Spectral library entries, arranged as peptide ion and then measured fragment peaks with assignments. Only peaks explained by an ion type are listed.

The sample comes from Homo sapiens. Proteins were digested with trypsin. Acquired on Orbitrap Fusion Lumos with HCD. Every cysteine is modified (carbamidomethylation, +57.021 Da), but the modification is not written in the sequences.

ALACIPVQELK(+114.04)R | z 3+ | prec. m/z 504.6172
157.133 561 a2
169.133 127 int PV-CO
175.118 112 y1
185.128 283 b2
197.127 76 int PV
204.079 47 int AC-CO
232.074 402 int AC
256.164 56 b3
325.187 116 int PVQ
345.159 120 int LAC
385.219 87 y5-H2O^2
416.196 94 b4
417.257 85 y2
438.269 63 int IPVQ
483.777 36 y7-NH3^2
492.286 348 y7^2
501.286 64 a5
529.284 70 b5
530.342 148 y3
548.826 84 y8^2
626.334 29 b6
659.384 291 y4
769.436 49 y5-H2O
770.416 138 y5-NH3
787.441 509 y5
886.510 119 y6
966.540 70 y7-NH3
983.562 999 y7
1096.644 85 y8
Confidence: 99%

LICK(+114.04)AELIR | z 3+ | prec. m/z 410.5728
133.042 88 imm C(cam)
158.092 53 y1-NH3
175.119 481 y1
199.180 999 a2
227.175 232 b2
270.192 141 y2-H2O
274.121 69 int IC
288.204 168 y2
383.276 175 y3-H2O
387.208 97 b3
401.287 372 y3
493.268 128 y7-H2O^2
512.318 80 y4-H2O
530.332 536 y4
583.358 112 y5-H2O
601.368 759 y5
682.364 64 b5-H2O
843.505 104 y6
Confidence: 99%